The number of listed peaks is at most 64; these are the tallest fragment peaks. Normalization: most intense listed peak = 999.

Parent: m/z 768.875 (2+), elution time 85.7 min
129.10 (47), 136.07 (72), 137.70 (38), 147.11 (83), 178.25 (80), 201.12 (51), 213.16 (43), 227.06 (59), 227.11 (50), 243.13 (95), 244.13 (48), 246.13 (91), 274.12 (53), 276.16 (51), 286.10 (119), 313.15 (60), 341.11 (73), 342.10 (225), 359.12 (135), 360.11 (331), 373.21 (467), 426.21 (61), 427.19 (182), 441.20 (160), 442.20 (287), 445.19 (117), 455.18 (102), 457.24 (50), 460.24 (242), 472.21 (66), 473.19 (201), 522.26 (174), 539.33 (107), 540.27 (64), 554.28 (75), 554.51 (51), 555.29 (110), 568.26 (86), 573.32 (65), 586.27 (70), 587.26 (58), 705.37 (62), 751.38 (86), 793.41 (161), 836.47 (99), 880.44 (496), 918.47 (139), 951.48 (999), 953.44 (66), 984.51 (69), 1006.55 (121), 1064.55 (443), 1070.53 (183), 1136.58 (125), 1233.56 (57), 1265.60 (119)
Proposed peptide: EDN[+0.9840]LIASGYLSPEK, 0.90
Elemental formula: C67H105N15O26; Monoisotopic mass: 1535.7355 Da; Explained intensity: 55%; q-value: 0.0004; Precursor neutral mass: 1535.735 Da; Order not fixed by the main ion series: E1-N3, G8-Y9
Annotation: 129.10 y1-H2O, 136.07 Imm-Y, 147.11 y1, 201.12 internal-LS, 276.16 y2, 342.10 b3-H2O, 360.11 b3, 373.21 y3, 445.19 a4, 455.18 b4-H2O, 460.24 y4, 473.19 b4, 568.26 b5-H2O, 573.32 y5, 586.27 b5, 793.41 y7, 880.44 y8, 951.48 y9, 1064.55 y10

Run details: Experimental condition: organism: Saccharomyces cerevisiae. Protein digestion was performed with trypsin. Fragmentation method: HCD.